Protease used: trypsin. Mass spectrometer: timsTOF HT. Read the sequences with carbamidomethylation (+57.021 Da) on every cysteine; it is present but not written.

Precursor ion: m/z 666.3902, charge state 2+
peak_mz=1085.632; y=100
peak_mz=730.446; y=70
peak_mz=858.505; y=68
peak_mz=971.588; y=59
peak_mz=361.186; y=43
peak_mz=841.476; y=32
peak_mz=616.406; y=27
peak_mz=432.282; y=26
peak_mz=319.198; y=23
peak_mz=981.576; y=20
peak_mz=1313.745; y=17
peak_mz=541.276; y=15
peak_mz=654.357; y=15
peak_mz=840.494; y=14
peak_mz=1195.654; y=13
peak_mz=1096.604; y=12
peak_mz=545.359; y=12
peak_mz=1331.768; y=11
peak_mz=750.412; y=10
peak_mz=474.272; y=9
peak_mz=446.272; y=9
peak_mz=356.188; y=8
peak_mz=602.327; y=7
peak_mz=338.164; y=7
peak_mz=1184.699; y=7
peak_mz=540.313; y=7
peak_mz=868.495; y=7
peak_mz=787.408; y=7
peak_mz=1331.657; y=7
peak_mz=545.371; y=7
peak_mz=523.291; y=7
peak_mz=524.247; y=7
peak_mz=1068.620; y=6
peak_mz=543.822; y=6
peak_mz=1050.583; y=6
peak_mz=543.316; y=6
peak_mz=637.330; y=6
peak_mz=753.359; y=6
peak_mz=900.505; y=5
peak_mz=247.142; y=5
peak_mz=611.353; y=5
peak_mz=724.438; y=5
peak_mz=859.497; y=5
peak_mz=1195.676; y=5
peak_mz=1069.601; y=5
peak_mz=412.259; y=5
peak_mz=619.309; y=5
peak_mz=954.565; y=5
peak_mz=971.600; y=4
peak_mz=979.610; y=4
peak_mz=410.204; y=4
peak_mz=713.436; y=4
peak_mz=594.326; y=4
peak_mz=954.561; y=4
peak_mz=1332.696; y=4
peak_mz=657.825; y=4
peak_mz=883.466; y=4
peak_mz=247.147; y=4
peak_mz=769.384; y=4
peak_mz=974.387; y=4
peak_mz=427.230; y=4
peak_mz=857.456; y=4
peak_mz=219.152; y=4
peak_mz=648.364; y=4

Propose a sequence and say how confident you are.
1) FVNLQNALIATK (prob. 0.99)

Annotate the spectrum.
a2	219.152
b2	247.142
y3	319.198
b3	361.186
internal LQNA	427.230
y4	432.282
b4	474.272
y10^2	543.316
y10^2 iso1	543.822
y5	545.371
b5	602.327
y6	616.406
y7	730.446
b7	787.408
y8-H2O	840.494
y8-NH3	841.476
y8	858.505
b8-NH3	883.466
b8	900.505
y9-NH3	954.561
y9	971.588
y10	1085.632
y11	1184.699
p	1331.768